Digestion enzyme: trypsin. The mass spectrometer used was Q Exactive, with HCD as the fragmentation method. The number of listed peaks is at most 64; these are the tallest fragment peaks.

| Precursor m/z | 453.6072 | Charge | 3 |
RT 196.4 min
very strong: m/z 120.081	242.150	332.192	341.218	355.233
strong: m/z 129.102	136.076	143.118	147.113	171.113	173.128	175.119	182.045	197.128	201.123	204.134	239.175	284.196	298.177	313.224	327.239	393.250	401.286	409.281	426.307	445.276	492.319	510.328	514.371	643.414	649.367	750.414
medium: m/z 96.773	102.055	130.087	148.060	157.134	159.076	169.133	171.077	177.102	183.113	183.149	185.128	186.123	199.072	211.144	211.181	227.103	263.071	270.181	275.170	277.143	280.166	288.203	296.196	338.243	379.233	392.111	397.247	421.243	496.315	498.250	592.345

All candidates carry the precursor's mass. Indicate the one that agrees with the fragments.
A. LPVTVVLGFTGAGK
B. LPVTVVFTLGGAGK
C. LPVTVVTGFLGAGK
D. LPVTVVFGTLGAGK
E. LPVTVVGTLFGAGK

The peptide is LPVTVVTGFLGAGK (C).

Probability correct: 0.99
What each peak is: 120.081 imm F | 332.192 y4 | 242.150 int LGA | 445.276 y5 | 204.134 y2 | 649.367 y7 | 129.102 y1-H2O | 510.328 b5 | 750.414 y8 | 298.177 int PVT | 492.319 b5-H2O | 393.250 b4-H2O | 147.113 y1 | 280.166 int PVT-H2O | 186.123 y2-H2O | 397.247 int PVTV | 592.345 y6 | 275.170 y3 | 496.315 int PVTVV | 211.144 b2 | 183.149 a2 | 130.087 y1-NH3